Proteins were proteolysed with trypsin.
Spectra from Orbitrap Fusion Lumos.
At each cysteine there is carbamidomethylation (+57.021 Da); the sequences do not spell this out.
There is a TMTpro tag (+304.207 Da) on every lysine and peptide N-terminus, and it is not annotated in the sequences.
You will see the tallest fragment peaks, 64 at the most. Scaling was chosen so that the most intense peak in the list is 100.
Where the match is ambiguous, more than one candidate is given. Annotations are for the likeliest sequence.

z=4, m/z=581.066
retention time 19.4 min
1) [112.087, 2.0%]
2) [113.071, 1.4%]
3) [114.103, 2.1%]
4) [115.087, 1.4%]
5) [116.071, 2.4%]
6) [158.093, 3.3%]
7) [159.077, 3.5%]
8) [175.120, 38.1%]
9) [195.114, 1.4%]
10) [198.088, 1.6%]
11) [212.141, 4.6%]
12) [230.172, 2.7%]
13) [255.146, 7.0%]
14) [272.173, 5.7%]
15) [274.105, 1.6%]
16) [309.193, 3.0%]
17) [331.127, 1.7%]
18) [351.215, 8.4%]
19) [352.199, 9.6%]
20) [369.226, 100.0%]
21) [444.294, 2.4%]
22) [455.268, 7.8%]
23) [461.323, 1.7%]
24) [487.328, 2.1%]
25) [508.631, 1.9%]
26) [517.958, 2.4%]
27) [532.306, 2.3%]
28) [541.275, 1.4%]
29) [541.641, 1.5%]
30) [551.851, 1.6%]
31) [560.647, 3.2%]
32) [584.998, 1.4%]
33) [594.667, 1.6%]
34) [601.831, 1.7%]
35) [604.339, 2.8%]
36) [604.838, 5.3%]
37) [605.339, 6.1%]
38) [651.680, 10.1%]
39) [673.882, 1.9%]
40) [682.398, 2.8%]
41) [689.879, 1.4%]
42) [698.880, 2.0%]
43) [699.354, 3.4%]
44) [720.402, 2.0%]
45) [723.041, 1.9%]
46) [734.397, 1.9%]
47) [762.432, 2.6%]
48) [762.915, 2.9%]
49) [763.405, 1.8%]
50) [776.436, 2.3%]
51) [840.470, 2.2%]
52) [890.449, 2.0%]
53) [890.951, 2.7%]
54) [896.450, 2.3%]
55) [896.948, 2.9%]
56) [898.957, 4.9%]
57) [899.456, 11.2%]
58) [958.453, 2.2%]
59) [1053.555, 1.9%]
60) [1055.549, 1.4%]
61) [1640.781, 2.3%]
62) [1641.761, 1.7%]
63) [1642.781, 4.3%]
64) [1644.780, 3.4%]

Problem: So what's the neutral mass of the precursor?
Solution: In daltons, 2320.235, from (m/z − 1.00728) × 4.

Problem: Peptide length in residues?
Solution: The peptide has 16 residues.

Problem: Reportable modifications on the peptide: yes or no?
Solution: Negative.

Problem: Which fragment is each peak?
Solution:
175.120: y1
272.173: y2
369.226: y3
541.275: y5
461.323: b1
682.398: b6 2+
455.268: b6 3+
776.436: b8 2+
517.958: b8 3+
541.641: b9 3+
840.470: b10 2+
560.647: b10 3+
651.680: b13 3+
158.093: y1-NH3
255.146: y2-NH3
351.215: y3-H2O
352.199: y3-NH3
487.328: b3-NH3 2+
551.851: b4-NH3 2+
673.882: b6-NH3 2+
159.077: int SA
195.114: int PP
274.105: int TGD
331.127: int GTGD
112.087: immonium R-NH3

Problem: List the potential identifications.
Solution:
#1 RPKEEDTSAGTGDPPR | confident, 99%

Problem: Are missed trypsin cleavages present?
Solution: Missed cleavages: 1; C-terminal to K3.

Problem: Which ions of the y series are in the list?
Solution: y1, y2, y3 and y5.